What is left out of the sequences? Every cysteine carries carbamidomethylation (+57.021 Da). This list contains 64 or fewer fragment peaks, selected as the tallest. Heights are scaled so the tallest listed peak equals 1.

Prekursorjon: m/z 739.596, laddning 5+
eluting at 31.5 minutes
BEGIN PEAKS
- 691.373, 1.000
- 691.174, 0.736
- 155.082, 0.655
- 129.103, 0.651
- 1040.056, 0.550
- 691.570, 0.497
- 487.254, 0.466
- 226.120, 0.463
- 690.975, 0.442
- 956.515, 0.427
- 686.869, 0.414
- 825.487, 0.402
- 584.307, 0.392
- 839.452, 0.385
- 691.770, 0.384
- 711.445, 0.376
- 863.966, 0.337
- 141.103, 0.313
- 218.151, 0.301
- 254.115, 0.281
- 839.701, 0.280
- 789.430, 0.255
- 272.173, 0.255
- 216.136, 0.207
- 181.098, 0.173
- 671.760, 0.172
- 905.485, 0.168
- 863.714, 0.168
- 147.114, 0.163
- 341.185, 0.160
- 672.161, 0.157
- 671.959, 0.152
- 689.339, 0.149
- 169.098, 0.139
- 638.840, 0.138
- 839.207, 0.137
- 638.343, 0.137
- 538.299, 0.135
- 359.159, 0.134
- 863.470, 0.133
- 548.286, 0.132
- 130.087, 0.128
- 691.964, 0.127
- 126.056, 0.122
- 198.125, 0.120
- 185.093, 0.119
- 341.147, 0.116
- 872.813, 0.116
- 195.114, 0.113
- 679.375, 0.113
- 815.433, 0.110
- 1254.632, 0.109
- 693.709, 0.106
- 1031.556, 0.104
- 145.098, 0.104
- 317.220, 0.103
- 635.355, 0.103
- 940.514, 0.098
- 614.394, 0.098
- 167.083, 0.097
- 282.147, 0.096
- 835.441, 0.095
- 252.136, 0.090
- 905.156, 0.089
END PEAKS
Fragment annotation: 147.114 -> y1 | 218.151 -> y2 | 317.220 -> y3 | 614.394 -> y6 | 711.445 -> y7 | 825.487 -> y8 | 940.514 -> y9 | 1040.056 -> y19^2 | 693.709 -> y19^3 | 872.813 -> y24^3 | 905.156 -> y25^3 | 956.515 -> y27^3 | 690.975 -> y33^5 | 341.185 -> b4 | 129.103 -> y1-H2O | 130.087 -> y1-NH3 | 155.082 -> b2-H2O | 226.120 -> b3-H2O | 145.098 -> a2 | 216.136 -> a3 | 252.136 -> internal PGP | 282.147 -> internal PPS | 359.159 -> internal PSSS | 487.254 -> internal PSSSK | 538.299 -> internal PPQSK | 584.307 -> internal PPSSSK | 635.355 -> internal PPPQSK | 689.339 -> internal PNSSFR | 691.174 -> y33^5 13C | 691.373 -> y33^5 13C2 | 691.570 -> y33^5 13C3 | 905.485 -> y25^3 13C
Possible identities:
1) ATAPPSSSKPGPPPQSKPNSSFRPPQKDNPPSLVAK 0.90
Calculated mass: 3692.9275 Da; Bond coverage: 13 of 35; From protein: Serine/threonine-protein kinase PAK 6 (PAK6, Q9NQU5); Location: 270-305; Observed mass: 3692.944 Da; Order taken from the database: A1-A3, P5-K9, P10-G11, P13-K17, P18-K27, P31-L33

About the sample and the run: Sample: Homo sapiens. The peptide ions were fragmented by HCD.